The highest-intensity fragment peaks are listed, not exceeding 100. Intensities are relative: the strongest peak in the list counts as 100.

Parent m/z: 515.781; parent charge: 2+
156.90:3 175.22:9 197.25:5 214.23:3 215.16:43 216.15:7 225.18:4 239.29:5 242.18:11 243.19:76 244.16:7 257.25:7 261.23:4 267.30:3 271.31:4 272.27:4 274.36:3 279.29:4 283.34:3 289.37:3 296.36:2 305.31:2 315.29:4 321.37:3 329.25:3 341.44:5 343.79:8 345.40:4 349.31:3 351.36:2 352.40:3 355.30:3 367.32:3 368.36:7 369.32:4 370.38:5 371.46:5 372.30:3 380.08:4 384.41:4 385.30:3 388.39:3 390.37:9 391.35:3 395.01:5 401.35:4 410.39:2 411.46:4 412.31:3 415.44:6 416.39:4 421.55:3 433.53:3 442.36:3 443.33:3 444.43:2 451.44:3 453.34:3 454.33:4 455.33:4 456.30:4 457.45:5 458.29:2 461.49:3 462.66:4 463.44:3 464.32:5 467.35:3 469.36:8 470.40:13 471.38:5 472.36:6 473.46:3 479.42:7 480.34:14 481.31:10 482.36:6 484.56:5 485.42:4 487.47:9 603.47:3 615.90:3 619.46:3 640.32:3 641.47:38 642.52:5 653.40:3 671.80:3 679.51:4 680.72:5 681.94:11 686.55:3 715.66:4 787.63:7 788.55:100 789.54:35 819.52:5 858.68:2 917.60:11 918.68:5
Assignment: IEFPEVYK[+6.0201]
Certainty: high, 95%
Other candidates: nothing close
Elemental formula: C44[13C]6H73N9O14 | Calculated monoisotopic mass: 1029.5478 Da | Intensity explained: 48% | Bonds covered: 5 of 7 | Source protein: Transcriptional regulator URE2 (URE2, P23202) | Protein positions: 329-336 | Residues the ladder does not order: V6-K8
Peak assignments: 215.16 (a2), 225.18 (b2-H2O), 243.19 (b2), 390.37 (b3), 391.35 (b3 M+1), 415.44 (y3), 469.36 (b4-H2O), 487.47 (b4), 641.47 (y5), 642.52 (y5 M+1), 788.55 (y6), 789.54 (y6 M+1), 917.60 (y7), 918.68 (y7 M+1)

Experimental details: In terms of species, the sample is from Saccharomyces cerevisiae. Experimental condition: material: cells; medium: synthetic complete medium (SILAC light/heavy); time: early logarithmic phase. The proteins were cleaved with trypsin. Measured on LTQ Orbitrap Velos (CID). The fragment scans are low resolution (about ±0.5 m/z).